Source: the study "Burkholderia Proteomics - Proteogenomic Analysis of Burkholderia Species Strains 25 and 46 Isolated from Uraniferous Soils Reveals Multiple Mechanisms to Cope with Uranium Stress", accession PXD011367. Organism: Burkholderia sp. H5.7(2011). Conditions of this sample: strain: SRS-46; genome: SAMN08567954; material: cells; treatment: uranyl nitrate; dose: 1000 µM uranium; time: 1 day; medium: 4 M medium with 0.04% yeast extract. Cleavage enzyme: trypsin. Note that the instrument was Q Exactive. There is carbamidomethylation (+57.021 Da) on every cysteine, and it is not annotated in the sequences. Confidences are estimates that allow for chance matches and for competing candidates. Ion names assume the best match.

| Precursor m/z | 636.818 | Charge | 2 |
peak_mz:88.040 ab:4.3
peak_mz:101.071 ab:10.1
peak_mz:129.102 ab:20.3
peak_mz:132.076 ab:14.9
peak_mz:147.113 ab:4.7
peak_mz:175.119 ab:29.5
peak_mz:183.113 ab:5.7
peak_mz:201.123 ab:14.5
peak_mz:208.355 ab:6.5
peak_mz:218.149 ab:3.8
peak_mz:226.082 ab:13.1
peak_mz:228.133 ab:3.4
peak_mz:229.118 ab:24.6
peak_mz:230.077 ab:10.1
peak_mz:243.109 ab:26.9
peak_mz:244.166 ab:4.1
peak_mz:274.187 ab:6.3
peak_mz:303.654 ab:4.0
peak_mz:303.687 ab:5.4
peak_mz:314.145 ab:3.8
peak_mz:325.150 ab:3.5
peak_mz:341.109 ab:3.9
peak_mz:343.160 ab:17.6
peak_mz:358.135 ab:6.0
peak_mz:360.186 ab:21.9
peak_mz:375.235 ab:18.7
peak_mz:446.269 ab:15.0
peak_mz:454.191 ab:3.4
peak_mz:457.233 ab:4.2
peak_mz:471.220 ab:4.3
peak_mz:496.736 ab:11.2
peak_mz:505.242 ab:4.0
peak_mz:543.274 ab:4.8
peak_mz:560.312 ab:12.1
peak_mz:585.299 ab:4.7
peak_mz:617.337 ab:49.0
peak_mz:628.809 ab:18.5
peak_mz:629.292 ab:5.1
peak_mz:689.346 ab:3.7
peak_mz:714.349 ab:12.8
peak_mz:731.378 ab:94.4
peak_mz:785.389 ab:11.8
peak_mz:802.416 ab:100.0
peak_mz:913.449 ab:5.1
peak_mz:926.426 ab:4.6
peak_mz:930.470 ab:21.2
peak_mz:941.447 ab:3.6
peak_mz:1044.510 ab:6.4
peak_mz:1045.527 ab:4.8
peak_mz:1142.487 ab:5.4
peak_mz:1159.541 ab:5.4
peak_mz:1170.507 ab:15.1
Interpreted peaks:
  802.416 y(9)+
  731.378 y(8)+
  617.337 y(7)+
  243.109 int(NQ)
  229.118 b(2)+
  930.470 y(10)+
  343.160 b(3)+
  446.269 y(4)+
  201.123 a(2)+
  714.349 y(8)-NH3+
  560.312 y(6)+
  785.389 y(9)-NH3+
  230.077 int(DN)
  101.071 Q immonium
  1044.510 y(11)+
  358.135 int(DNQ)
  1159.541 y(12)+
  913.449 y(10)-NH3+
  471.220 b(4)+
  88.040 D immonium
  457.233 y(10)-NH3++
  314.145 int(NQA)
  325.150 b(3)-H2O+
  454.191 b(4)-NH3+
First choice: LDNQANGGGSLRA, 99%
PTMs: none
Elemental formula: C50H85N19O20
Intensity explained: 65%
Observed mass: 1271.621 Da
Peptide ends: one end was not made by the enzyme
Order not shown by the fragments: S10-A13